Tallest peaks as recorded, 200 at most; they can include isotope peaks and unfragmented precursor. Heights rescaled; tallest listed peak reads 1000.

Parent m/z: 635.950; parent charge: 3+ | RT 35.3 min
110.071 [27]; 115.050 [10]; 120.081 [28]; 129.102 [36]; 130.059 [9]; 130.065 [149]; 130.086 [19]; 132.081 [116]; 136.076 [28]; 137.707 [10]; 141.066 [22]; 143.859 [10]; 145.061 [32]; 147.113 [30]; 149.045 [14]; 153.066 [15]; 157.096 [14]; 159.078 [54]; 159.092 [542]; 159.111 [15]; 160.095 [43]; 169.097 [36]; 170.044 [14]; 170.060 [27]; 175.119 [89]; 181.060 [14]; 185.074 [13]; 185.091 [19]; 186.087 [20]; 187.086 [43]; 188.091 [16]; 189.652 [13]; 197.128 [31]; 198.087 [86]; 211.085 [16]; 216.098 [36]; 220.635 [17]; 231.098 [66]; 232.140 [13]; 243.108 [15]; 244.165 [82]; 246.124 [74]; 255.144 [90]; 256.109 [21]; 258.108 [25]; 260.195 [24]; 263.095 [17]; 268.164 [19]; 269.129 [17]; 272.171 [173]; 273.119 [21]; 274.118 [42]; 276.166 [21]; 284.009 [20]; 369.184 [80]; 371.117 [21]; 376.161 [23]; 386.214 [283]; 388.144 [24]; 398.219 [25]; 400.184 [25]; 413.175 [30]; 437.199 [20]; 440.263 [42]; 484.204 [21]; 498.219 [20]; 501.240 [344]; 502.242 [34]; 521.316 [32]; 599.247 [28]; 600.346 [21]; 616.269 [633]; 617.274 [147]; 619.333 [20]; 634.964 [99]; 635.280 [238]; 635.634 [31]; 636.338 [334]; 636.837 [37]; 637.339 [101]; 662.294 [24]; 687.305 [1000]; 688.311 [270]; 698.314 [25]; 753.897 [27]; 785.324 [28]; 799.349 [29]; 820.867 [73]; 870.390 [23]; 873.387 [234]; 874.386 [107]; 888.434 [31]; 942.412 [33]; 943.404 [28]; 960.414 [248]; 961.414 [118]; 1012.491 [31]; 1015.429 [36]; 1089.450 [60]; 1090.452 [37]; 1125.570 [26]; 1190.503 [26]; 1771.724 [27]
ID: GSASQGNLTESWADDNPR with an M+1 precursor (tentative, 55%); alternatively GSASQGN(+0.98)LTESWADDNPR (speculative, 35%)
Fragment annotation under the best match: 175.119: y1, 272.171: y2, 386.214: y3, 501.240: y4, 616.269: y5, 687.305: y6, 873.387: y7, 437.199: y7^2, 960.414: y8, 1089.450: y9, 1190.503: y10, 145.061: b2, 216.098: b3, 255.144: y2-NH3, 369.184: y3-NH3, 599.247: y5-NH3, 942.412: y8-H2O, 198.087: b3-H2O, 413.175: b5-H2O, 698.314: b8-NH3, 799.349: b9-NH3, 1015.429: b11-NH3, 141.066: SA-H2O internal, 159.078: SA internal, 186.087: QG internal, 231.098: TE internal, 246.124: SW-CO internal, 256.109: SW-H2O internal, 273.119: SQG internal, 274.118: SW internal, 159.092: immonium W, 160.095: immonium W 13C, 502.242: y4 13C, 617.274: y5 13C, 688.311: y6 13C, 874.386: y7 13C, 961.414: y8 13C, 1090.452: y9 13C

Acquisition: Sample species: Homo sapiens. The proteins had been digested by trypsin. Frag. method: HCD.